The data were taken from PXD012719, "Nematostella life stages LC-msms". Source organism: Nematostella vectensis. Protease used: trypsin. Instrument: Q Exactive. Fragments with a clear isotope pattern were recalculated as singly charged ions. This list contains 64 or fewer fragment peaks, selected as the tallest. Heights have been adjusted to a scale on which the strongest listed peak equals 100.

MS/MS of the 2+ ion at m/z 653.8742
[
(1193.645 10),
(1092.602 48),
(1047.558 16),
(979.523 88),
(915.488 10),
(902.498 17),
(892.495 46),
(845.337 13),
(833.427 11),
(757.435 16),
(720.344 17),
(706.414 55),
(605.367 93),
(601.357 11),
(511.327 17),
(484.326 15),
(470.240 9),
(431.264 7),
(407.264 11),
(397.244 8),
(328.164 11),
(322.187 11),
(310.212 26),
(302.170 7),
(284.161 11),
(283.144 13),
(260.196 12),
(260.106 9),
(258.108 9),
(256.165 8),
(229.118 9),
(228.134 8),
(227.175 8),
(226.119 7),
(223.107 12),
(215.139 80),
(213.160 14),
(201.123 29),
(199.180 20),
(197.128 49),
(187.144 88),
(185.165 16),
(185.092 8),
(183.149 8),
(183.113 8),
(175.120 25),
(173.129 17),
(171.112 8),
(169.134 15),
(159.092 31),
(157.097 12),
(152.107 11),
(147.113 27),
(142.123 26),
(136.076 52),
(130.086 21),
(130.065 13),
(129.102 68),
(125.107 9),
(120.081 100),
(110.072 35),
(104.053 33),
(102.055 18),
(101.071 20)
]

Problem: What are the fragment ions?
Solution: y1 +K 147.113, y2 +L 260.196, y3 +F 407.264, y5 +PT 605.367, y6 +T 706.414, y7 +W 892.495, y8 +S 979.523, y9 +L 1092.602, y10 +T 1193.645, b2 +LT 215.139, b9 1047.558, y1-H2O 129.102, y1-NH3 130.086, b2-H2O 197.128, b3-H2O 310.212, b4-H2O 397.244, a2 187.144, LS-CO internal 173.129, LS-H2O internal 183.113, LS internal 201.123, TLS-H2O internal 284.161, TLS internal 302.170, Imm-F 120.081, Imm-W 159.092

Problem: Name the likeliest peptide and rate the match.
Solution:
1) LTLSWTPTFLK - 99%

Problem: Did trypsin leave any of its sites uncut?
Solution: None were missed.

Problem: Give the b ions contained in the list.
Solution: b2 and b9.

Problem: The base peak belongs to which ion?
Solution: mz=120.081; ion=Imm-F; description=the immonium ion of phenylalanine